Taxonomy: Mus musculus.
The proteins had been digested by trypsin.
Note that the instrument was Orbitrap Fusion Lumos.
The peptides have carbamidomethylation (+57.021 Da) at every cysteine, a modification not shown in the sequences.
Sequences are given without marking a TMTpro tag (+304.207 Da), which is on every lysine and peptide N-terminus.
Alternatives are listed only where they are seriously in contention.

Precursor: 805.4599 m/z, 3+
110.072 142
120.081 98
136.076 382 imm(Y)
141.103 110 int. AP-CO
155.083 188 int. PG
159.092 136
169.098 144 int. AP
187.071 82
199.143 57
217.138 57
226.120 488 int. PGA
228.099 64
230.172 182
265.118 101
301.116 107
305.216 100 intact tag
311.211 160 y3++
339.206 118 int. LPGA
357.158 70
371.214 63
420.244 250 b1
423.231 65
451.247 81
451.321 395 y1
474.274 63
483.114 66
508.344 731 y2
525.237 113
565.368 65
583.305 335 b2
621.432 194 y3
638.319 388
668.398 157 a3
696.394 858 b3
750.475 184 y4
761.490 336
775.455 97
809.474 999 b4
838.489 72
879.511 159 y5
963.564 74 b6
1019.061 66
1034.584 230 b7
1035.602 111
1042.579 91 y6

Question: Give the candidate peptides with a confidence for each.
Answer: DYLLPGAPAGLYEELGK (secure, 99%)

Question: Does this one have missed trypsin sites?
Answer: Count: 0.

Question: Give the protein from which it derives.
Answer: Divergent protein kinase domain 1B (Dipk1b, Q99ML4), residues 375 to 391.

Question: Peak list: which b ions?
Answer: b1, b2, b3, b4, b6 and b7.